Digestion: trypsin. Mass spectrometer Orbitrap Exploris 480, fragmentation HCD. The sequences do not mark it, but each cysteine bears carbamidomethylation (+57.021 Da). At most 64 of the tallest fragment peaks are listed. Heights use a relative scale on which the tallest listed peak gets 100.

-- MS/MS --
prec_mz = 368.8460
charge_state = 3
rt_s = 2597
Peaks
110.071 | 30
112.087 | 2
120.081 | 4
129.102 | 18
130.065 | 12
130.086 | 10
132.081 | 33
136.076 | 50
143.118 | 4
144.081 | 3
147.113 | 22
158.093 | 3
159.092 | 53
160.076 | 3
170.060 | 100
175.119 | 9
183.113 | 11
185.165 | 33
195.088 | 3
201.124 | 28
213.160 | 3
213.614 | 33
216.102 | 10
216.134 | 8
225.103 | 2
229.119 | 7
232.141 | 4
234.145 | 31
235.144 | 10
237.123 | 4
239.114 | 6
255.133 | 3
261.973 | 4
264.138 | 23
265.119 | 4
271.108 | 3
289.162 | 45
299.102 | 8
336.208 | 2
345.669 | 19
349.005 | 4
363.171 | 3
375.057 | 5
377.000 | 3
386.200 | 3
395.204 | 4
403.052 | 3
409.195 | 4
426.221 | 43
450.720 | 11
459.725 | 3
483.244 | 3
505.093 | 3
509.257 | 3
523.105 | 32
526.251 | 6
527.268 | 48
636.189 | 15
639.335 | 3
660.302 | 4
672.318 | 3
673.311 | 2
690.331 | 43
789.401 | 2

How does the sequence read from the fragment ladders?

At charge 3+, a precursor m/z of 368.8460 gives a neutral mass of 1103.516 Da.

y ions, from the C-terminus, starting at water plus a proton (19.018):
y1 175.119: +156.101 = R
y2 232.141: +57.022 = G
y3 289.162: +57.021 = G
y4 426.221: +137.059 = H
y5 527.268: +101.047 = T
y6 690.331: +163.063 = Y
y7 789.401: +99.070 = V
Intact peptide (MH+) less the final y ion: 315.12 = a gap consistent with E + W

From these steps alone: [gap 315.12]VYTHGGR.

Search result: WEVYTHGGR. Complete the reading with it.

The gap of 315.12 is WE, calculated 315.122.
Peptide mass: 1103.515 Da (calculated).

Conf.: 0.99
Fragment ions: imm. W 159.092, imm. Y 136.076, y5 527.268, y3 289.162, y6 690.331, y4 426.221, y4^2+ 213.614, imm. H 110.071, internal-EV-CO 201.124, y5^2+ 264.138, y6^2+ 345.669, y8-H2O^2+ 450.720, y1 175.119, internal-EV 229.119, internal-TH 239.114, y7^2+ 395.204, y4-NH3 409.195, internal-YT 265.119, internal-YT-CO 237.123, y2 232.141, parent-NH3^3+ 363.171, y8^2+ 459.725, y1-NH3 158.093, y5-H2O 509.257, y6-H2O 672.318, y5-H2O^2+ 255.133, y7-H2O^2+ 386.200, internal-HG 195.088, y6-NH3 673.311, imm. R-NH3 112.087, y7 789.401